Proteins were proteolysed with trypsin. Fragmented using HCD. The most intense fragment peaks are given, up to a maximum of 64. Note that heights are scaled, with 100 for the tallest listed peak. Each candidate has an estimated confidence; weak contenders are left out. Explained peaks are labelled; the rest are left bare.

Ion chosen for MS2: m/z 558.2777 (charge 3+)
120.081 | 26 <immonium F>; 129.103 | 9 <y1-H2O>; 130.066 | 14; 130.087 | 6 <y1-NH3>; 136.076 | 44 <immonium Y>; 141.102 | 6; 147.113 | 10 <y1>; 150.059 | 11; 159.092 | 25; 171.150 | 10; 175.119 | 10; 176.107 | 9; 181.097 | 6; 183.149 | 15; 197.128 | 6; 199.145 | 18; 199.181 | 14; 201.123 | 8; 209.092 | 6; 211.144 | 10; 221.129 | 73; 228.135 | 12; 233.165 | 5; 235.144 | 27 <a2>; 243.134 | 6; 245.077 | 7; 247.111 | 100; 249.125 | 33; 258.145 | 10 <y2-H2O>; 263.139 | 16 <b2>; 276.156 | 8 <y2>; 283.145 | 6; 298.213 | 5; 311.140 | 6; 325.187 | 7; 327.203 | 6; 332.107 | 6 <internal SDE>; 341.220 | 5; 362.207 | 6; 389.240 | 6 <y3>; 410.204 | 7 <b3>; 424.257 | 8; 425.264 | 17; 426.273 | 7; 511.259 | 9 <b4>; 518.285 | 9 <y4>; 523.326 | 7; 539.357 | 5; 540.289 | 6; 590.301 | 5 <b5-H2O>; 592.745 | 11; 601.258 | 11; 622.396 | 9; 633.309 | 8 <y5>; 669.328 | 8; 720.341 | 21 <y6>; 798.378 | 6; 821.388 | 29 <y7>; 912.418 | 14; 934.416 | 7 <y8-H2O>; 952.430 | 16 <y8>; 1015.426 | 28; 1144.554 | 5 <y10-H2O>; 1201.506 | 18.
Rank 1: VYFTPLMTSDELEK - 99%
PTMs: none
Calculated mass: 1671.8066 Da
Error: +2.8 ppm
Intensity explained: 32%
Backbone bonds with an ion: 11 of 13
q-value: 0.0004
Order not fixed by the main ion series: V1-Y2, P5-L6